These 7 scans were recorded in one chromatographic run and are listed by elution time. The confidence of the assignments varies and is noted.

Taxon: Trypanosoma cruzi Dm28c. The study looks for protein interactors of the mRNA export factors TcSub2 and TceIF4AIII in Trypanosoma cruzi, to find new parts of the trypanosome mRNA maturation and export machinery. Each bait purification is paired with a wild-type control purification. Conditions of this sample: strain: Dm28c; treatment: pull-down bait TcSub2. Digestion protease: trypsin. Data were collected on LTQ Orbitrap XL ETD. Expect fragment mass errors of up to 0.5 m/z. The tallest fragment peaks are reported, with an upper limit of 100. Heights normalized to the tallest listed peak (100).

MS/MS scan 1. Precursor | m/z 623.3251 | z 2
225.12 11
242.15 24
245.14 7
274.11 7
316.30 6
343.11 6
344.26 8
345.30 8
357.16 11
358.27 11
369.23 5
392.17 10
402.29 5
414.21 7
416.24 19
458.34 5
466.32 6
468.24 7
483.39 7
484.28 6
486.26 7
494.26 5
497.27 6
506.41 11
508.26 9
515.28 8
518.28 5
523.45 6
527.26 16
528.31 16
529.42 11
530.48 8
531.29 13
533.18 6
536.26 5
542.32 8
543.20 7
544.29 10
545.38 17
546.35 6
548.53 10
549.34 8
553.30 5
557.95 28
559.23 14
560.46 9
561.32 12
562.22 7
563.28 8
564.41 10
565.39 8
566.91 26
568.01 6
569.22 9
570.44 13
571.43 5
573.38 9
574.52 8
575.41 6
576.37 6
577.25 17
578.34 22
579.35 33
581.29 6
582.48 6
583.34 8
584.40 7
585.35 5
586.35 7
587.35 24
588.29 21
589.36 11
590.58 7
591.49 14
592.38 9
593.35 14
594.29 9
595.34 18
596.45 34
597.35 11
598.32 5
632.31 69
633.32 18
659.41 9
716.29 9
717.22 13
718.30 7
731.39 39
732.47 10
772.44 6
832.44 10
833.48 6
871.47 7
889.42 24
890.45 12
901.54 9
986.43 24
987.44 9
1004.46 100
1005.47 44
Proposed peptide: IQN(deam)GTVSEAAVR - 99%
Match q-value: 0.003
Assigned peaks:
| m/z | ion |
|---|---|
| 1004.46 | y10 |
| 632.31 | y6 |
| 1005.47 | y10 isotope |
| 731.39 | y7 |
| 566.91 | y11++ |
| 889.42 | y9 |
| 986.43 | y10-H2O |
| 242.15 | b2 |
| 416.24 | y4 |
| 633.32 | y6 isotope |
| 545.38 | y5 |
| 527.26 | y5-H2O |
| 890.45 | y9 isotope |
| 225.12 | b2-NH3 |
| 357.16 | b3 |
| 732.47 | y7 isotope |
| 832.44 | y8 |
| 901.54 | b9 |
| 515.28 | b5 |
| 871.47 | y9-H2O |
| 274.11 | y2 |
| 414.21 | b4 |
| 497.27 | b5-H2O |
| 833.48 | y8 isotope |
| 546.35 | y5 isotope |

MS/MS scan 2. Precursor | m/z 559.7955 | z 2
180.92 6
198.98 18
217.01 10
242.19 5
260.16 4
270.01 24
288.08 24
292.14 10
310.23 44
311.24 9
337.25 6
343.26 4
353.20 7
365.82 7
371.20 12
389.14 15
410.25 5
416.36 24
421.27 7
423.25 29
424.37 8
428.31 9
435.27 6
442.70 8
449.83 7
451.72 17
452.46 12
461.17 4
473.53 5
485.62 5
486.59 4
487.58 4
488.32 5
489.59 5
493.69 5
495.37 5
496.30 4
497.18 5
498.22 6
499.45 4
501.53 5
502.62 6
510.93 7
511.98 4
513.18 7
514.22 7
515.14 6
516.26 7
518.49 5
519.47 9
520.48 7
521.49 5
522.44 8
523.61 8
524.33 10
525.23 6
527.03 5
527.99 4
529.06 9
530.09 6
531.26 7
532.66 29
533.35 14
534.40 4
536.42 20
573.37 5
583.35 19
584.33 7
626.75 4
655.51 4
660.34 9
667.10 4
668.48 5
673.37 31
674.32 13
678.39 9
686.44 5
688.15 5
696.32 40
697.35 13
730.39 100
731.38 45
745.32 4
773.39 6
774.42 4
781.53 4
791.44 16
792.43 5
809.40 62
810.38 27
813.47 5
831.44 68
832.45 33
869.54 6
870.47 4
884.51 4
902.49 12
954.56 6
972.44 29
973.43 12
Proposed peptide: (fo)-STATGHLIYK - 70% / ST(fo)ATGHLIYK - 10% / S(fo)TATGHLIYK - 5%
Assigned peaks (best match):
| m/z | ion |
|---|---|
| 730.39 | y6 |
| 831.44 | y7 |
| 809.40 | b8 |
| 731.38 | y6 isotope |
| 310.23 | y2 |
| 696.32 | b7 |
| 832.45 | y7 isotope |
| 673.37 | y5 |
| 423.25 | y3 |
| 972.44 | b9 |
| 810.38 | b8 isotope |
| 270.01 | b3-H2O |
| 288.08 | b3 |
| 416.36 | y7++ |
| 536.42 | y4 |
| 583.35 | b6 |
| 198.98 | b2-H2O |
| 451.72 | y8++ |
| 791.44 | b8-H2O |
| 389.14 | b4 |
| 674.32 | y5 isotope |
| 697.35 | b7 isotope |
| 973.43 | b9 isotope |
| 371.20 | b4-H2O |
| 902.49 | y8 |
| 217.01 | b2 |
| 292.14 | y2-H2O or b6++ |
| 678.39 | b7-H2O |
| 424.37 | y3 isotope |
| 584.33 | b6 isotope |
| 792.43 | b8-H2O isotope |
| 813.47 | y7-H2O |
| 884.51 | y8-H2O |
| 260.16 | a3 |

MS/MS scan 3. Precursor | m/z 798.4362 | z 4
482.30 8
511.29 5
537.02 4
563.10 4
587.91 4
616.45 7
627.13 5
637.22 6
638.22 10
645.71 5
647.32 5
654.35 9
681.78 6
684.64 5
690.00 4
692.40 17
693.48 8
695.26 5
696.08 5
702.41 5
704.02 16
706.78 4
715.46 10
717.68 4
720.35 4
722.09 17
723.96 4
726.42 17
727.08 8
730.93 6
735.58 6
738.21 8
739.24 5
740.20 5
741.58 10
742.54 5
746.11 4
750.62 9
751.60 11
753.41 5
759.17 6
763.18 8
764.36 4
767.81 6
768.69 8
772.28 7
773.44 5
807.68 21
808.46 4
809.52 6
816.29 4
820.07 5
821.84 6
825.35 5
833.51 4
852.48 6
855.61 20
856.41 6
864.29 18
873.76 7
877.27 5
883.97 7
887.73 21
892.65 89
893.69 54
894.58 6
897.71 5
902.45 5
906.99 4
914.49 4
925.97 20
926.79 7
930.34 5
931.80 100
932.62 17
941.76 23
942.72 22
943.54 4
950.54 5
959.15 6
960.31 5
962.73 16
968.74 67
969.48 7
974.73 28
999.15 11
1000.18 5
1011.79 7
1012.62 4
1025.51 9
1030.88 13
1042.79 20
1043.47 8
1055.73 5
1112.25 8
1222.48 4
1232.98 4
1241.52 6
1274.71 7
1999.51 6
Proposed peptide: VGIQNNTNQHSNVGILARPPTTNAPLPIPR picked at isotope +1 - 50% / VGIQNNTNQHSNVGILARPPTTNAPLPLPR picked at isotope +1 - 50%
Assigned peaks (best match):
| m/z | ion |
|---|---|
| 931.80 | y26+++ |
| 892.65 | y17++ |
| 807.68 | y15++ |
| 1042.79 | y20++ |
| 864.29 | y16++ |
| 692.40 | y6 |
| 704.02 | b13++ |
| 1030.88 | y29+++ |
| 715.46 | y13++ |
| 654.35 | b12++ |
| 693.48 | y6 isotope |
| 482.30 | y4 |
| 969.48 | b9 |
| 959.15 | b18++ |

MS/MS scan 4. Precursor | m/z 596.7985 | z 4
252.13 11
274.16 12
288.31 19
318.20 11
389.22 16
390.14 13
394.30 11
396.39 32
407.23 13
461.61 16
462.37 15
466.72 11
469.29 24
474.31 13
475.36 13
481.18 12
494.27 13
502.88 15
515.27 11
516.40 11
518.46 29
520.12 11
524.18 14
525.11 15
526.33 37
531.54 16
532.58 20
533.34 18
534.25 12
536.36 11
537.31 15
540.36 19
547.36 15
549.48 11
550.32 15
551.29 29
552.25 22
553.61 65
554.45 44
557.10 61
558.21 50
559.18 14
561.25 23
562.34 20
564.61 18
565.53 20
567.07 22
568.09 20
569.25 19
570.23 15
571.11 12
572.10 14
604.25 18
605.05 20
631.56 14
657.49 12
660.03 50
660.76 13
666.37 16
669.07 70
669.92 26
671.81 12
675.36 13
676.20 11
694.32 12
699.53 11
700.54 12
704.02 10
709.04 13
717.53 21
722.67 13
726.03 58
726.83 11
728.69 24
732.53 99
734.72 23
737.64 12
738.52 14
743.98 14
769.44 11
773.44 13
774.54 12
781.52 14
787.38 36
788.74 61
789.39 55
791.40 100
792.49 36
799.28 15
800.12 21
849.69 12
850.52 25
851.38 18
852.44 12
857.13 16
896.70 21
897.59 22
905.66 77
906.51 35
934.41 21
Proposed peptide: (ac)-LNHPAPDFNETALMPNGTFKK - 80%
Assigned peaks:
| m/z | ion |
|---|---|
| 791.40 | y7 |
| 905.66 | y16++ |
| 669.07 | y12++ |
| 553.61 | y10++ |
| 726.03 | y13++ |
| 660.03 | y18+++ or y12-H2O++ |
| 792.49 | y7 isotope |
| 787.38 | b7 |
| 396.39 | y7++ |
| 934.41 | b8 |
| 857.13 | y15++ |
| 675.36 | b12++ |
| 407.23 | b3 |
| 694.32 | y6 |

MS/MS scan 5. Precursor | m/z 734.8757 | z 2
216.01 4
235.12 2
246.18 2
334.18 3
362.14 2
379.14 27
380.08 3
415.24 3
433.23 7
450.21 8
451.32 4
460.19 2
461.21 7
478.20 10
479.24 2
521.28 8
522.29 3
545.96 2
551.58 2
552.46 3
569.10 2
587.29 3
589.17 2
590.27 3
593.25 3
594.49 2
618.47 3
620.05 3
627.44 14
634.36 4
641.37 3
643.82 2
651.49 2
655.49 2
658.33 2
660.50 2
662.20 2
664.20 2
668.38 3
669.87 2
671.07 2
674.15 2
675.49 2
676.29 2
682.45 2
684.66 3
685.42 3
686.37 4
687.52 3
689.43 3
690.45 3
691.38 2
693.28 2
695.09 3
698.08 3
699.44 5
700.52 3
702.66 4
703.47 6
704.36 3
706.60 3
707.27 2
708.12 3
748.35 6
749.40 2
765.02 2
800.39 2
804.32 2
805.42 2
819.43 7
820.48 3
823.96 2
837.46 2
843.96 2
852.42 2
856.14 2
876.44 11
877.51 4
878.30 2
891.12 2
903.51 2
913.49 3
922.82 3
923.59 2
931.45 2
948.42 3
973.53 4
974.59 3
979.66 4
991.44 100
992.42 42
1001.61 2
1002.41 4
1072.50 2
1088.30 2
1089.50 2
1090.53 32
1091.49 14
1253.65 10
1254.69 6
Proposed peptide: TNYVN(deam)GANIAGFVK - 99%
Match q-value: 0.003
Assigned peaks:
| m/z | ion |
|---|---|
| 991.44 | y10 |
| 992.42 | y10 isotope |
| 1090.53 | y11 |
| 379.14 | b3 |
| 627.44 | y12++ |
| 1091.49 | y11 isotope |
| 876.44 | y9 |
| 478.20 | b4 |
| 1253.65 | y12 |
| 450.21 | y4 |
| 521.28 | y5 |
| 433.23 | y4-NH3 |
| 819.43 | y8 |
| 461.21 | b4-NH3 |
| 748.35 | y7 |
| 1254.69 | y12 isotope |
| 877.51 | y9 isotope |
| 216.01 | b2 |
| 634.36 | y6 |
| 1002.41 | b10-NH3 |
| 948.42 | b9 |
| 380.08 | b3 isotope |
| 522.29 | y5 isotope |
| 820.48 | y8 isotope |
| 593.25 | b5 |
| 479.24 | b4 isotope |
| 460.19 | b4-H2O |
| 693.28 | a7 |
| 362.14 | b3-NH3 |
| 246.18 | y2 |
| 749.40 | y7 isotope |

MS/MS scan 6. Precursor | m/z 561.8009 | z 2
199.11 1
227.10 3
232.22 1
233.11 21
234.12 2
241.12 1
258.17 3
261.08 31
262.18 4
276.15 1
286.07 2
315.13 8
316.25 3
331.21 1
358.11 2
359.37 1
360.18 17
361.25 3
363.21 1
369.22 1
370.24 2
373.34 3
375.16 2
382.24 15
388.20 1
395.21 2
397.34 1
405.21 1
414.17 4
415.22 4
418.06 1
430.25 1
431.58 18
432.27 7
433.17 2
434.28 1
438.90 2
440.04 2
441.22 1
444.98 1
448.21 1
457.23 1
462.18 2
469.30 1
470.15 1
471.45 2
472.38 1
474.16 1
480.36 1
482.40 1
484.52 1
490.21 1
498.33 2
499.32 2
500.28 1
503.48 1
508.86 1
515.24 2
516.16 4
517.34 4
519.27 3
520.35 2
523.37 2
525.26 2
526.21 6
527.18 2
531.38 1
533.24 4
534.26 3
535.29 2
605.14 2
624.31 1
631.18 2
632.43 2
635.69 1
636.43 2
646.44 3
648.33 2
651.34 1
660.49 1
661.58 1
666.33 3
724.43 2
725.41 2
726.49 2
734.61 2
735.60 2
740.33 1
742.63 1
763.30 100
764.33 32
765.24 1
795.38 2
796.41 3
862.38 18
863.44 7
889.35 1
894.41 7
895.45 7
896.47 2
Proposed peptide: FIVPFT(fo)QSR - 55% / FIVPFTQS(fo)R - 30%
Assigned peaks (best match):
| m/z | ion |
|---|---|
| 763.30 | y6 |
| 764.33 | y6 isotope |
| 261.08 | b2 |
| 233.11 | a2 |
| 862.38 | y7 |
| 431.58 | y7++ |
| 360.18 | b3 |
| 382.24 | y6++ |
| 863.44 | y7 isotope |
| 666.33 | y5 |
| 361.25 | b3 isotope |
| 519.27 | y4 |

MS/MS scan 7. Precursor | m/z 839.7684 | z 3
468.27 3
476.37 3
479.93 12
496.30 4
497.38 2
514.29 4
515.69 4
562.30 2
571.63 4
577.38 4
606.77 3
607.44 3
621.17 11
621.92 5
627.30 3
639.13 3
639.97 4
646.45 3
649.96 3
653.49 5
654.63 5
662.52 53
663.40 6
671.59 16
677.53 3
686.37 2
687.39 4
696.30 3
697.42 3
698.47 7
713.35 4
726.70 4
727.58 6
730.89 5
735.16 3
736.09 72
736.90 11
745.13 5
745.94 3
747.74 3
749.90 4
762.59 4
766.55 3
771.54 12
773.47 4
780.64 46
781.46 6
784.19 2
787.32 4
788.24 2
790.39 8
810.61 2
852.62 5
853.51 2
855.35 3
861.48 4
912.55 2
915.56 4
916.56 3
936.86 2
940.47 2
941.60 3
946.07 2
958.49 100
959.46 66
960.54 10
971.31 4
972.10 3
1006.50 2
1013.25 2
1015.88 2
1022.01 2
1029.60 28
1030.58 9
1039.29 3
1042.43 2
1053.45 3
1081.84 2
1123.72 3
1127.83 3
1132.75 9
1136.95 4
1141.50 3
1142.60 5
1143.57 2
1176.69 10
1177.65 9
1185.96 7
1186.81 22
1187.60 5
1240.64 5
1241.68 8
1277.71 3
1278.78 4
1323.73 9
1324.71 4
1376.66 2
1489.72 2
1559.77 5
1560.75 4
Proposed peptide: (+26)-VETGTMKPGDVVTFAPANVTTEVK - 85%
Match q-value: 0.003
Assigned peaks:
| m/z | ion |
|---|---|
| 958.49 | y9 |
| 736.09 | b14-H2O++ |
| 959.46 | y9 isotope |
| 662.52 | b13-H2O++ |
| 780.64 | b15++ |
| 1029.60 | y10 |
| 671.59 | b13++ |
| 771.54 | b15-H2O++ |
| 479.93 | y9++ |
| 621.17 | b12++ |
| 1176.69 | y11 |
| 1323.73 | b13-H2O |
| 1030.58 | y10 isotope |
| 1177.65 | y11 isotope |
| 790.39 | y7 |
| 1240.64 | b12 |
| 1559.77 | b15 |
| 514.29 | b5 |
| 577.38 | y5 |
| 1560.75 | b15 isotope |
| 1324.71 | b13-H2O isotope |
| 861.48 | y8 |
| 1141.50 | b11 |
| 627.30 | b6-H2O |
| 1277.71 | y12 |
| 476.37 | y4 |
| 1042.43 | b10 |
| 1376.66 | y13 |